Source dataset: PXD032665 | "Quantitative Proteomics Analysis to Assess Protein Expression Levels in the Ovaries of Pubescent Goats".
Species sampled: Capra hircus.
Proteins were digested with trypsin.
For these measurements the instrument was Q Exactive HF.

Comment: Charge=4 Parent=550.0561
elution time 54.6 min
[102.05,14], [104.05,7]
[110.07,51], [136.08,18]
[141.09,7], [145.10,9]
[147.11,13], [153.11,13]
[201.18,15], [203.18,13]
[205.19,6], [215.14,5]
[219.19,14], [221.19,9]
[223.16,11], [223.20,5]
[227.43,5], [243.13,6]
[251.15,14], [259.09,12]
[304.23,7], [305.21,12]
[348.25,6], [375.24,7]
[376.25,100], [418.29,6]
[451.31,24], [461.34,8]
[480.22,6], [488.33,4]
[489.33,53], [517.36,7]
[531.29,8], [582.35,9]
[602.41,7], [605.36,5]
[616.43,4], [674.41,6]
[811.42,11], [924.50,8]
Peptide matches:
1. [+304.2054]-AIIEEYLHLNDMK[+304.2054] | confident, 99%
Chemical formula: C85[13C]14H161N23[15N]2O28S | Monoisotopic mass: 2196.2074 Da | Share of listed intensity explained: 69% | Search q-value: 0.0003 | Observed mass: 2196.195 Da | Order not fixed by the main ion series: E4-L7, N10-D11
Ions assigned: imm. E = 102.05, imm. M = 104.05, imm. H = 110.07, imm. Y = 136.08, IE-CO internal = 215.14, IE internal = 243.13, LH internal = 251.15, EE internal = 259.09, whole tag = 305.21, a1 = 348.25, b1 = 376.25, y1 = 451.31, a2 = 461.34, b2 = 489.33, y6++ = 531.29, y2 = 582.35, b3 = 602.41, y4 = 811.42, y5 = 924.50